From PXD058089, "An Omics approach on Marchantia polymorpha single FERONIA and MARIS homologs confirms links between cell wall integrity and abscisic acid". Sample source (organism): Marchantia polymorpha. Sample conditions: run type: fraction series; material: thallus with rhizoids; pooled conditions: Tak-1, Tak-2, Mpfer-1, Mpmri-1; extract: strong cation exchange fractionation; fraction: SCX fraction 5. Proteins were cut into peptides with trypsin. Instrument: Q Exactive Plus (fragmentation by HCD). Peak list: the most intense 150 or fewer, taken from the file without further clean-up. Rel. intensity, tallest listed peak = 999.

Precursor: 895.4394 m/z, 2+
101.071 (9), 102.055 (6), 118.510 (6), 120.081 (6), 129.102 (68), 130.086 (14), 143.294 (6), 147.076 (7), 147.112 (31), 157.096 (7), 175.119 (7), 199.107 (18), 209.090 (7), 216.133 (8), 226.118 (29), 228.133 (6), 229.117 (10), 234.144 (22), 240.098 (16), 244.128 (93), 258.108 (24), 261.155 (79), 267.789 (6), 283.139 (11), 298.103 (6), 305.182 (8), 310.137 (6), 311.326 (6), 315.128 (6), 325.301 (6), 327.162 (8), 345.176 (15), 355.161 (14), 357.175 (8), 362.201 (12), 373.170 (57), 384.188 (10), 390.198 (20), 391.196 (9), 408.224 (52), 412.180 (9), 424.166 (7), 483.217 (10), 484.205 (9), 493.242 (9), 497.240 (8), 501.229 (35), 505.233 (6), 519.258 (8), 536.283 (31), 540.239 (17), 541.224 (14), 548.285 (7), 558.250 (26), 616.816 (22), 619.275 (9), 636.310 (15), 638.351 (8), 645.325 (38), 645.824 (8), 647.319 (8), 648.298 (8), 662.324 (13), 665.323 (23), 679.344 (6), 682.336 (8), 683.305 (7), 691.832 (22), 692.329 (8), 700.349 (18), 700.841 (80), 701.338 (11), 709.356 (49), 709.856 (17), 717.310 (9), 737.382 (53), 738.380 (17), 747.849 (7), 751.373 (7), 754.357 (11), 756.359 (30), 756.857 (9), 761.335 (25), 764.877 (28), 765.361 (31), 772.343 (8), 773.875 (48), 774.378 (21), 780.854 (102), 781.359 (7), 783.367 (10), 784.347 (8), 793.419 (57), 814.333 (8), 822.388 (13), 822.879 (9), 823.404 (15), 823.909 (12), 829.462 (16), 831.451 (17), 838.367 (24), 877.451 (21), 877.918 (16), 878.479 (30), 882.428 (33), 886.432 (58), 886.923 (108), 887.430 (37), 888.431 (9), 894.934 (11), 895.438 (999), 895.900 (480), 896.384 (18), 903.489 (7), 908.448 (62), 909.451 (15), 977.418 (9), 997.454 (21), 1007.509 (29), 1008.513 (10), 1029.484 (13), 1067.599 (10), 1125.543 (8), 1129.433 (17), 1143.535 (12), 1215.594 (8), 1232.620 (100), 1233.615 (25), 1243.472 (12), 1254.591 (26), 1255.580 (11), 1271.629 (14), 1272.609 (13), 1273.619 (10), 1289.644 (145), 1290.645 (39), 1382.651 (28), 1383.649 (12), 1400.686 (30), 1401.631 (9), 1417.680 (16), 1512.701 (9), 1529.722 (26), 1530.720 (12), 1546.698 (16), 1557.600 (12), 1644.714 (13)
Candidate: SGVEQGPQVDKEQFNK
Confidence: secure, 99%
Modifications: none
Calculated mass: 1788.8642 Da
Mass error: +0.0 ppm
Bond coverage: 13 of 15
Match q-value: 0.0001
Protein: Aldehyde dehydrogenase domain-containing protein (AXG93_3825s1230, A0A176W9A7)
Position in protein: 390-405
Neutral mass: 1788.864 Da
Identified fragments:
101.071 immonium Q
102.055 immonium E
120.081 immonium F
129.102 y1-H2O
130.086 y1-NH3
147.112 y1
157.096 internal GV
216.133 a3
226.118 b3-H2O
228.133 internal QV
229.117 internal VE
240.098 internal EQ-H2O
244.128 b3
258.108 internal EQ
261.155 y2
283.139 internal QGP
315.128 internal EQG
345.176 a4
355.161 b4-H2O
357.175 internal VEQ
373.170 b4
391.196 y3-NH3
408.224 y3
412.180 internal EQGP
483.217 b5-H2O
484.205 b5-NH3
501.229 b5
519.258 y4-NH3
536.283 y4
540.239 b6-H2O
541.224 b6-NH3
558.250 b6
616.816 y10^2
645.325 y11^2
645.824 y11^2 iso1
647.319 y5-H2O
648.298 y5-NH3
665.323 y5
691.832 b13^2
692.329 b13^2 iso1
700.349 y12-H2O^2
700.841 y12-NH3^2
701.338 y12-NH3^2 iso1
709.356 y12^2
709.856 y12^2 iso1
756.359 b14-H2O^2
756.857 b14-H2O^2 iso1
764.877 y13-H2O^2
765.361 b14^2
773.875 y13^2
774.378 y13^2 iso1
783.367 b8
793.419 y6
822.388 b15^2
823.404 y14^2
823.909 y14^2 iso1
882.428 b9
886.432 precursor-H2O^2
886.923 precursor-NH3^2
887.430 precursor-NH3^2 iso1
895.438 precursor^2
908.448 y7
909.451 y7 iso1
997.454 b10
1007.509 y8
1008.513 y8 iso1
1125.543 b11
1215.594 y10-NH3
1232.620 y10
1233.615 y10 iso1
1254.591 b12
1271.629 y11-H2O
1272.609 y11-NH3
1273.619 y11-NH3 iso1
1289.644 y11
1290.645 y11 iso1
1382.651 b13
1383.649 b13 iso1
1400.686 y12-NH3
1512.701 b14-NH3
1529.722 b14
1530.720 b14 iso1